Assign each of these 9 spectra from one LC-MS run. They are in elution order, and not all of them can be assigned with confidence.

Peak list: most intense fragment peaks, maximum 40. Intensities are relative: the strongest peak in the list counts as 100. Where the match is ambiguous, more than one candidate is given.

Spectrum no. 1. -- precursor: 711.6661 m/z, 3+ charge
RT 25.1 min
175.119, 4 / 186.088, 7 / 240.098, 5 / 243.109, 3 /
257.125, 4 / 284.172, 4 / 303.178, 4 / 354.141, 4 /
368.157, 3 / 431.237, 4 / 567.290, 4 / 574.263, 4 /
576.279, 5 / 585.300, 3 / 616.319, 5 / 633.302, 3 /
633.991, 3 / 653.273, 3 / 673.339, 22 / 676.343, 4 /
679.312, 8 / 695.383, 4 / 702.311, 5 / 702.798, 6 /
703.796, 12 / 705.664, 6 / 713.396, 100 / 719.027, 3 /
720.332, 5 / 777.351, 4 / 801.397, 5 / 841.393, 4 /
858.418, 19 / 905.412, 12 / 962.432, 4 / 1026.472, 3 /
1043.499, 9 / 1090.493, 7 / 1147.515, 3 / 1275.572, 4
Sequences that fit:
- (ac)-TREFGSGQGQGQGQGGQQQR 0.80
Measured neutral mass: 2131.976 Da
Assigned peaks: y1 at 175.12, y2 at 303.18, y3 at 431.24, y5 at 616.32, y6 at 673.34, y7 at 801.40, y8 at 858.42, y10 at 1043.50, b4 at 576.28, b5 at 633.30, b6 at 720.33, b7 at 777.35, b8 at 905.41, b9 at 962.43, b10 at 1090.49, b11 at 1147.52, b11++ at 574.26, b12 at 1275.57, y8-NH3 at 841.39, y10-NH3 at 1026.47, precursor-H2O+++ at 705.66, internal GQ at 186.09, internal GQG at 243.11, internal QQ at 257.13

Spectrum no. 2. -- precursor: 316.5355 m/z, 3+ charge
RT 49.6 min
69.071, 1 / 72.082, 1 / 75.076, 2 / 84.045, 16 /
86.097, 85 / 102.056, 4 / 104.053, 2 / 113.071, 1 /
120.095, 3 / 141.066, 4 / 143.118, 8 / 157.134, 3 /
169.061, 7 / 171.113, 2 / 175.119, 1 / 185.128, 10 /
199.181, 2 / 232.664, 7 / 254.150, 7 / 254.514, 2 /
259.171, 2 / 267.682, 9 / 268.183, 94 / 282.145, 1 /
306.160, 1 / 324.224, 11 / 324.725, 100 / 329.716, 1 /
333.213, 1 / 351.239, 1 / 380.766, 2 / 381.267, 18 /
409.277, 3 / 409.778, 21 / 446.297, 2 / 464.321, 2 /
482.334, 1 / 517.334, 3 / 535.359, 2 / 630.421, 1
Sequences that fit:
- EGILALR(+10)R(+10) 0.99
Intensity explained: 85%; Measured neutral mass: 946.585 Da
Assigned peaks: y1 at 185.13, y2 at 351.24, y3 at 464.32, y3++ at 232.66, y4 at 535.36, y4++ at 268.18, y5++ at 324.73, y6++ at 381.27, y6+++ at 254.51, y7++ at 409.78, b2-H2O at 169.06, b3-H2O at 282.15, a1 at 102.06, internal GI-CO at 143.12, internal GI at 171.11, imm(E-H2O) at 84.05, imm(L/I) at 86.10

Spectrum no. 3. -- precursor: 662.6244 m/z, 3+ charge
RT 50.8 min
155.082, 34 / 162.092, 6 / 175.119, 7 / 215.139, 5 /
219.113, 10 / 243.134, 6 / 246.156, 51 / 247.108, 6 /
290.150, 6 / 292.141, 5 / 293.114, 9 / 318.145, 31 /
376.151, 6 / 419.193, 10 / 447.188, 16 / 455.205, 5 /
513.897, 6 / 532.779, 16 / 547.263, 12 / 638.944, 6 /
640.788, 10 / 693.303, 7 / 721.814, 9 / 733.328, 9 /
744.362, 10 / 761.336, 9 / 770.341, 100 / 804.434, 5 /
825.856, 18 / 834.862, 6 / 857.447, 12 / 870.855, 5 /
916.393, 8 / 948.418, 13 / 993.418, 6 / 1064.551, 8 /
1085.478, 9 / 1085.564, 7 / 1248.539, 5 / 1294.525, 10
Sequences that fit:
- (+26)-AGYEPGHYHSQADWDAR 0.85
Intensity explained: 74%; Measured neutral mass: 1984.851 Da
Assigned peaks: y1 at 175.12, y2 at 246.16, y4 at 547.26, y6 at 733.33, y8 at 948.42, y9 at 1085.48, y10 at 1248.54, y11++ at 693.30, y12++ at 721.81, y13++ at 770.34, y14++ at 834.86, y15++ at 916.39, b2 at 155.08, b3 at 318.15, b4 at 447.19, b15++ at 870.86, y13-H2O++ at 761.34, y14-H2O++ at 825.86, a3 at 290.15, a4 at 419.19, internal PGH at 292.14, internal YE at 293.11, internal PGHY at 455.21

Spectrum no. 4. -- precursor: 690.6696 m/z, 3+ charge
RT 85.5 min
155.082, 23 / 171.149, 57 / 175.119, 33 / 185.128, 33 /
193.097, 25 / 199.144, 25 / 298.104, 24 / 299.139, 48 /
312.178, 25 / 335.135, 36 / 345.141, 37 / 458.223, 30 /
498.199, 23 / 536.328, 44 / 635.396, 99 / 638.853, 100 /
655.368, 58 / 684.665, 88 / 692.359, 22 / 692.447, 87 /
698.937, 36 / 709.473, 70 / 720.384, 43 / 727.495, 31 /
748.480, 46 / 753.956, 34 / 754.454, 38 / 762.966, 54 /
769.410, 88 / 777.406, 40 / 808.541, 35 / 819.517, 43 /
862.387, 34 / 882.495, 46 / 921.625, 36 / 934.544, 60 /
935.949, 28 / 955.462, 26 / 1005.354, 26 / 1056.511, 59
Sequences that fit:
- QADSDNYGGDLDAIVNTK(+8)R(+10) 0.99
Intensity explained: 40%; Measured neutral mass: 2068.987 Da
Assigned peaks: y1 at 185.13, y4 at 536.33, y5 at 635.40, y6 at 748.48, y7 at 819.52, y8 at 934.54, y12++ at 638.85, y13++ at 720.38, y14++ at 777.41, y17++ at 935.95, b3-NH3 at 298.10, b10-H2O at 1005.35, precursor-H2O+++ at 684.67, internal NYG at 335.14

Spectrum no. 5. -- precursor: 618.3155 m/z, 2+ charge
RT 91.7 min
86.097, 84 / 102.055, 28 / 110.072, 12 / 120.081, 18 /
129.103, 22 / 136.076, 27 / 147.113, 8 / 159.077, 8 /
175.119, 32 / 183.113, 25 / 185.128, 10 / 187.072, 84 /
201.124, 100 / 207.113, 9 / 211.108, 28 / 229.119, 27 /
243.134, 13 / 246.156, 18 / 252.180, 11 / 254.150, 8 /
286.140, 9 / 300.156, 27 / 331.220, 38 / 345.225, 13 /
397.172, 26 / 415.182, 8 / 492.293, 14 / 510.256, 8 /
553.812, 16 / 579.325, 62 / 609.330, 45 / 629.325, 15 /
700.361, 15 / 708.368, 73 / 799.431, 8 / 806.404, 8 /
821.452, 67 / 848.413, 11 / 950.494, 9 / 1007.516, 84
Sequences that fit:
- EVGELQ(deam)SFVAR 0.90
Intensity explained: 75%; Measured neutral mass: 1234.616 Da
Assigned peaks: y1 at 175.12, y2 at 246.16, y3 at 345.23, y4 at 492.29, y5 at 579.33, y6 at 708.37, y7 at 821.45, y8 at 950.49, y9 at 1007.52, b2 at 229.12, b3 at 286.14, b4 at 415.18, b2-H2O at 211.11, b4-H2O at 397.17, b5-H2O at 510.26, a1 at 102.06, a2 at 201.12, internal GE-CO at 159.08, internal GE at 187.07, internal EL at 243.13, internal GEL at 300.16, imm(L/I) at 86.10, imm(F) at 120.08

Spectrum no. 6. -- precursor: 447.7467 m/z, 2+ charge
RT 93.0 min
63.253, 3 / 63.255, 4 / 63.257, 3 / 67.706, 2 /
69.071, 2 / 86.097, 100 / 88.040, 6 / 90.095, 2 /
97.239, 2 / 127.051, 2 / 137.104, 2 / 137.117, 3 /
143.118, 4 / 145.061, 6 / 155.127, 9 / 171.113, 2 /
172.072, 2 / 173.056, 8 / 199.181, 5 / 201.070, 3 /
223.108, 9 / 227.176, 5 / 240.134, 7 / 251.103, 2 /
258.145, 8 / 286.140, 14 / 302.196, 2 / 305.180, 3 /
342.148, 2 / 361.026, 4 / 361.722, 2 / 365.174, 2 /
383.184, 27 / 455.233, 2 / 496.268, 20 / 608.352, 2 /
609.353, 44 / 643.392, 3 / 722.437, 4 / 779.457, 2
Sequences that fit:
- DGILLC(nem)K(+8) 0.99
Intensity explained: 83%; Measured neutral mass: 893.479 Da
Assigned peaks: y1 at 155.13, y2 at 383.18, y3 at 496.27, y4 at 609.35, y4++ at 305.18, y5 at 722.44, y5++ at 361.72, y6 at 779.46, b2 at 173.06, b3 at 286.14, y1-H2O at 137.12, y2-H2O at 365.17, a1 at 88.04, a2 at 145.06, a3 at 258.15, internal GI-CO at 143.12, internal GI at 171.11, internal IL-CO at 199.18, internal IL at 227.18, internal LC(nem) at 342.15, internal LLC(nem) at 455.23, imm(L/I) at 86.10

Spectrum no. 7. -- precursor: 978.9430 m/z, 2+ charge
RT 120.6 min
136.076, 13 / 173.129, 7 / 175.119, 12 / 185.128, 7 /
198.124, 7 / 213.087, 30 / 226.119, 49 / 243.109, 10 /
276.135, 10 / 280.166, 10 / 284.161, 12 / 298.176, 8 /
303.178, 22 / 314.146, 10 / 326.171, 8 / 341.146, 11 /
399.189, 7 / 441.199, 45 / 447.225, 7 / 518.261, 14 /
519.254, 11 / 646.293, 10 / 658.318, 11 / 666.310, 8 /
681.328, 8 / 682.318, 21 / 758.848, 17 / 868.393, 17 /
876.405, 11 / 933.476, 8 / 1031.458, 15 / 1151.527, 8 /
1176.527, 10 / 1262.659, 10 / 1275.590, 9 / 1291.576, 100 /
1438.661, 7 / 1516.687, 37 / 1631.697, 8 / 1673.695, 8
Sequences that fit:
- (+26)-EGIDPQPYYWYTDQR 0.90
Intensity explained: 70%; Measured neutral mass: 1955.871 Da
Assigned peaks: y1 at 175.12, y2 at 303.18, y4 at 519.25, y5 at 682.32, y6 at 868.39, y7 at 1031.46, y9 at 1291.58, y9++ at 646.29, y11 at 1516.69, y11++ at 758.85, b2 at 213.09, b3 at 326.17, b4 at 441.20, b6 at 666.31, a3 at 298.18, internal PQ-CO at 198.12, internal PQ at 226.12, internal DPQ at 341.15, imm(Y) at 136.08

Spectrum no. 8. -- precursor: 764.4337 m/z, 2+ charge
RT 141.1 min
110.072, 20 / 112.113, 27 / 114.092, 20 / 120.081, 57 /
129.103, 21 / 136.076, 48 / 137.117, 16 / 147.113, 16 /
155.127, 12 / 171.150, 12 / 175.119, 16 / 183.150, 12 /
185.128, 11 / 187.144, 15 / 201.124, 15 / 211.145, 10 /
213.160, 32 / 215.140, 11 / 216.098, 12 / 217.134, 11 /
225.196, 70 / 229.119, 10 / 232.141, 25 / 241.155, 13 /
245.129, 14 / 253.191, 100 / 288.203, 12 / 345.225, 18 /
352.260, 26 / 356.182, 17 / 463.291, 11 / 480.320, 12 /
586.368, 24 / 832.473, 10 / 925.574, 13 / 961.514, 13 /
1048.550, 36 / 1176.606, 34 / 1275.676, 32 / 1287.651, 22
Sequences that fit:
- (+26)-ILVQSEM(ox)VGAIIGR 0.75
Measured neutral mass: 1526.853 Da
Assigned peaks: y1 at 175.12, y2 at 232.14, y3 at 345.23, y6 at 586.37, y8 at 832.47, y9 at 961.51, y10 at 1048.55, y11 at 1176.61, y12 at 1275.68, b2 at 253.19, b3 at 352.26, b4 at 480.32, b4-NH3 at 463.29, a1 at 112.11, a2 at 225.20, internal AI at 185.13, internal LV at 213.16, internal QS at 216.10

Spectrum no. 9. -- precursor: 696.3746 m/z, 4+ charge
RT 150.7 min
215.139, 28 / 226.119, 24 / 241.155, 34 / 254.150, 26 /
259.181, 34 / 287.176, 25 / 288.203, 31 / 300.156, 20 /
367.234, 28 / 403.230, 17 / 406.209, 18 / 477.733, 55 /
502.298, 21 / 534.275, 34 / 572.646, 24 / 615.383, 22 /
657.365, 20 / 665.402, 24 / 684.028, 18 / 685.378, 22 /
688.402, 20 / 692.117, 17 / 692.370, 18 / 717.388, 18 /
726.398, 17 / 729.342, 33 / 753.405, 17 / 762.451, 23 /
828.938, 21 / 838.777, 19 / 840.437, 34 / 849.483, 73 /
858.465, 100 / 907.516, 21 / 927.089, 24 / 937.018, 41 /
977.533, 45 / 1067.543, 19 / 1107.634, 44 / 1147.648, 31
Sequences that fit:
- (+26)-ELHWHPQLPGVLLSTAHSGFNIFR 0.25
Measured neutral mass: 2781.469 Da
Assigned peaks: y6 at 753.41, y7 at 840.44, y16++ at 858.47, y16+++ at 572.65, y19+++ at 685.38, y22+++ at 838.78, b3 at 406.21, b5 at 729.34, b7++ at 477.73, b8 at 1067.54, b8++ at 534.28, b12++ at 717.39, a2 at 241.16, precursor-NH3++++ at 692.12, internal PGV at 254.15, internal LPGV at 367.23, precursor-NH3++++ M+1 at 692.37

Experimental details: Biological source: Drosophila melanogaster. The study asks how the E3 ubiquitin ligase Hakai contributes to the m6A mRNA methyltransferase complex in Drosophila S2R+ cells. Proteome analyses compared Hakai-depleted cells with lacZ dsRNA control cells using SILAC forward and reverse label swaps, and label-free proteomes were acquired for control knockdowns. Recorded for this sample: strain: S2R+; material: cells; silac mix: Hakai knockdown (heavy) vs lacZ control knockdown (light), forward. Proteolysis: trypsin. Acquisition: HCD on Q Exactive Plus.